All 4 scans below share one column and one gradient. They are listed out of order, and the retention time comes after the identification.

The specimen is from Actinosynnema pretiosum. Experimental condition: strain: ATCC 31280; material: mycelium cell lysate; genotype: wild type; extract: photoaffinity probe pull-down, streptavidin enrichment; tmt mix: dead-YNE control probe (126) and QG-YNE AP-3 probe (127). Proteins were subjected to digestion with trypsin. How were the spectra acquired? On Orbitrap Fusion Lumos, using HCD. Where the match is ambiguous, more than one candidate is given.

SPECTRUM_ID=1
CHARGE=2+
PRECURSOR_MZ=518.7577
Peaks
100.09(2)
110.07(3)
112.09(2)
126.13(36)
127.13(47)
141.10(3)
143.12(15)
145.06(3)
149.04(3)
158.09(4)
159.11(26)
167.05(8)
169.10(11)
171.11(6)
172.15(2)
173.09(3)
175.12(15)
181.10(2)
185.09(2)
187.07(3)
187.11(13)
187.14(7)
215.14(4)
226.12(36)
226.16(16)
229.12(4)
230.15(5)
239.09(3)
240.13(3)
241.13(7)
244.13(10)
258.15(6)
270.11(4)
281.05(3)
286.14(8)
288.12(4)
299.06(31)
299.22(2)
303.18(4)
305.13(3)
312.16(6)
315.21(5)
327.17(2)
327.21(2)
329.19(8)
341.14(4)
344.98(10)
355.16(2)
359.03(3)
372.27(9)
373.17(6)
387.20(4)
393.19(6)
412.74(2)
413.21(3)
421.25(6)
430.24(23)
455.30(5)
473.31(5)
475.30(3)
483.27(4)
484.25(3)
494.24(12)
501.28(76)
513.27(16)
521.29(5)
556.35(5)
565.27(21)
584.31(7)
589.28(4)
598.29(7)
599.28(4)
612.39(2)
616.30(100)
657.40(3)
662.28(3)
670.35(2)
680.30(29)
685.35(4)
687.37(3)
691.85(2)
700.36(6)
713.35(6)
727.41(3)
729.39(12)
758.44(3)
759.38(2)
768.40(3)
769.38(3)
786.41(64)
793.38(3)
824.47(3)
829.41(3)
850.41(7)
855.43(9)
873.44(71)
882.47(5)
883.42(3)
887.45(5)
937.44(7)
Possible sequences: {"VSGLDATAM[+15.9949]R": 0.99}
Matched peaks:
112.09	immonium R-NH3
158.09	y1-NH3
159.11	a2
169.10	b2-H2O
175.12	y1
187.11	b2
226.12	b3-H2O
244.13	b3
270.11	int. DAT-H2O
286.14	int. GLD
288.12	int. DAT
305.13	y2-NH3
373.17	int. SGLD
393.19	y3
430.24	y4-CH4SO
494.24	y4
501.28	y5-CH4SO
565.27	y5
616.30	y6-CH4SO
662.28	y6-H2O
680.30	y6
729.39	y7-CH4SO
786.41	y8-CH4SO
793.38	y7
850.41	y8
873.44	y9-CH4SO
937.44	y9
RT: 17.7 min

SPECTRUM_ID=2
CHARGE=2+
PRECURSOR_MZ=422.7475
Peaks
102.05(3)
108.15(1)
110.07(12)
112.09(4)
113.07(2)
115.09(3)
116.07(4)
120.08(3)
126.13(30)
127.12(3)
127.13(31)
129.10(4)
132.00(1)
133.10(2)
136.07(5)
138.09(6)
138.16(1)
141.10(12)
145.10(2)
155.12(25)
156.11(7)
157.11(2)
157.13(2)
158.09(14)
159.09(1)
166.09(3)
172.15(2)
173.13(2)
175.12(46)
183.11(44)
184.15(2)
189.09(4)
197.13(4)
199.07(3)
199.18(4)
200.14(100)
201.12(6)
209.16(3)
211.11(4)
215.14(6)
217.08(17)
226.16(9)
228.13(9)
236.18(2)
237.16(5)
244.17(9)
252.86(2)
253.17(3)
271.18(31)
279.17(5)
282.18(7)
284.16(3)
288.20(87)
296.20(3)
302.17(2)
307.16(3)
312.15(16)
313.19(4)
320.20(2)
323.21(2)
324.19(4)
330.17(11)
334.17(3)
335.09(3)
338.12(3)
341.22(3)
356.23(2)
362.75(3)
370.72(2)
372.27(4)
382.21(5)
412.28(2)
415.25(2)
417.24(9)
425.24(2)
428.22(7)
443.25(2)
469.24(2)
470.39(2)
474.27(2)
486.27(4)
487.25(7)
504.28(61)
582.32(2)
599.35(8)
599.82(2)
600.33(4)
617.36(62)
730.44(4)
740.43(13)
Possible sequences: {"NLLSEIR": 0.99}
Matched peaks:
102.05	immonium E
112.09	immonium R-NH3
157.11	y1-H2O
158.09	y1-NH3
173.13	int. LS-CO
175.12	y1
183.11	int. LS-H2O
189.09	int. SE-CO
199.07	int. SE-H2O
200.14	a2
201.12	int. LS
211.11	b2-NH3
217.08	int. SE
228.13	b2
271.18	y2-NH3
288.20	y2
312.15	int. LSE-H2O
323.21	b3-H2O
324.19	b3-NH3
330.17	int. LSE
341.22	b3
417.24	y3
443.25	int. LLSE
486.27	y4-H2O
487.25	y4-NH3
504.28	y4
599.35	y5-H2O
600.33	y5-NH3
617.36	y5
730.44	y6
RT: 32.8 min

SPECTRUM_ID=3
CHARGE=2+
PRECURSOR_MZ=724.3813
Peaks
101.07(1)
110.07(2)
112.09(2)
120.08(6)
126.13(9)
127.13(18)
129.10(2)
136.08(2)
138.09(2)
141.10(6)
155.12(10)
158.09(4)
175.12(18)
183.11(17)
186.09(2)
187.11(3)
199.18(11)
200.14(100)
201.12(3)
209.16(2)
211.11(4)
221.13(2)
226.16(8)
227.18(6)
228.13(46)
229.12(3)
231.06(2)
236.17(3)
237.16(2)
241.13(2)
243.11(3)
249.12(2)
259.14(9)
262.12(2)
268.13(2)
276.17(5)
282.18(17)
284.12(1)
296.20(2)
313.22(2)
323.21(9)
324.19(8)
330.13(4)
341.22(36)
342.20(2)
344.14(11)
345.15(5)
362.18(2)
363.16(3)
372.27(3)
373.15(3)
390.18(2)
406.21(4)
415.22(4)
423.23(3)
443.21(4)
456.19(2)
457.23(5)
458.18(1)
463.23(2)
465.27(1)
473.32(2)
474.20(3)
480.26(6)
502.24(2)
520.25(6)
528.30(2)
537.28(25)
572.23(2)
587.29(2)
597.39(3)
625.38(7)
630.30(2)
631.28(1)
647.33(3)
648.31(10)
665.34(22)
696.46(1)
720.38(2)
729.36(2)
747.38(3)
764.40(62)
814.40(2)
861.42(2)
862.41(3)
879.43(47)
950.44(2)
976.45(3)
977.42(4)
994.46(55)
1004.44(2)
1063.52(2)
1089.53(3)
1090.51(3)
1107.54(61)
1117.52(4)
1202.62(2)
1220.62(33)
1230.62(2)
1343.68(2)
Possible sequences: {"NLLLDDVQGGFTR": 0.99}
Matched peaks:
101.07	immonium Q
112.09	immonium R-NH3
120.08	immonium F
158.09	y1-NH3
175.12	y1
186.09	int. QG
199.18	int. LL-CO
200.14	a2
201.12	int. LD-CO
211.11	b2-NH3
221.13	int. FT-CO
227.18	int. LL
228.13	b2
229.12	int. LD
231.06	int. DD
243.11	int. QGG
249.12	int. FT
259.14	y2-NH3
262.12	int. GGF
276.17	y2
313.22	a3
323.21	b3-H2O
324.19	b3-NH3
330.13	int. DDV
341.22	b3
342.20	int. LLD
344.14	int. LDD
363.16	int. GGFT
390.18	int. QGGF
406.21	y3-NH3
423.23	y3
443.21	int. LDDV
457.23	int. LLDD
458.18	int. DDVQ
463.23	y4-NH3
480.26	y4
520.25	y5-NH3
537.28	y5
647.33	y6-H2O
648.31	y6-NH3
665.34	y6
747.38	y7-NH3
764.40	y7
861.42	y8-H2O
862.41	y8-NH3
879.43	y8
976.45	y9-H2O
977.42	y9-NH3
994.46	y9
1089.53	y10-H2O
1090.51	y10-NH3
1107.54	y10
1202.62	y11-H2O
1220.62	y11
RT: 43.7 min

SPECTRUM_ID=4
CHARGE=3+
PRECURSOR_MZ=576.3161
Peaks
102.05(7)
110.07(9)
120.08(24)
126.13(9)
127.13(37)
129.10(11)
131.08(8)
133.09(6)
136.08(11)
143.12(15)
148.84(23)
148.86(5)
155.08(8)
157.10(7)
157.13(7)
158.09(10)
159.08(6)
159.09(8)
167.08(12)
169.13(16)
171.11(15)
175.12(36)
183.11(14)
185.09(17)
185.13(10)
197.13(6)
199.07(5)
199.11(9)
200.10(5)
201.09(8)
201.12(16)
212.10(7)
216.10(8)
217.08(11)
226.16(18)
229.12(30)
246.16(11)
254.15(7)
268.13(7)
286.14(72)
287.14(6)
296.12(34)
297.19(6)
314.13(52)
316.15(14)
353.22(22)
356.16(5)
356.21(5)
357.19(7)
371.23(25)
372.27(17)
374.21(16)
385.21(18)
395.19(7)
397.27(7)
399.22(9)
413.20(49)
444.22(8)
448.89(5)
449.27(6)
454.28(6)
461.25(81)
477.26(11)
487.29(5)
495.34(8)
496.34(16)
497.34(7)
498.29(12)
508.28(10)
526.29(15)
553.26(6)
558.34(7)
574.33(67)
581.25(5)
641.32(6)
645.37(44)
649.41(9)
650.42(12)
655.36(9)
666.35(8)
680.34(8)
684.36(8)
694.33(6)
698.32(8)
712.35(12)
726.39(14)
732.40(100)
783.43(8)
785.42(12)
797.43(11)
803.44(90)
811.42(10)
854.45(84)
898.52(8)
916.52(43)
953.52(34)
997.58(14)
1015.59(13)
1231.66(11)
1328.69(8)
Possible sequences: {"LDGIPSEVLASALSQAR": 0.99}
Matched peaks:
102.05	immonium E
131.08	int. AS-CO
143.12	int. GI-CO
157.10	int. PS-CO
157.13	int. LA-CO
158.09	y1-NH3
159.08	int. AS
167.08	int. PS-H2O
171.11	int. GI
175.12	y1
185.09	int. PS
185.13	int. LA
199.07	int. SE-H2O
200.10	int. QA
201.12	a2
216.10	int. SQ
217.08	int. SE
229.12	b2
246.16	y2
268.13	b3-H2O
286.14	b3
287.14	int. SQA
296.12	int. PSE-H2O
314.13	int. PSE
316.15	int. SEV
356.21	y3-H2O
357.19	y3-NH3
371.23	a4
374.21	y3
399.22	b4
413.20	int. PSEV
444.22	y4-NH3
461.25	y4
526.29	int. PSEVL
574.33	y5
645.37	y6
684.36	a7
694.33	b7-H2O
712.35	b7
732.40	y7
785.42	y8-H2O
803.44	y8
811.42	b8
898.52	y9-H2O
916.52	y9
997.58	y10-H2O
1015.59	y10
1231.66	y12
RT: 52.1 min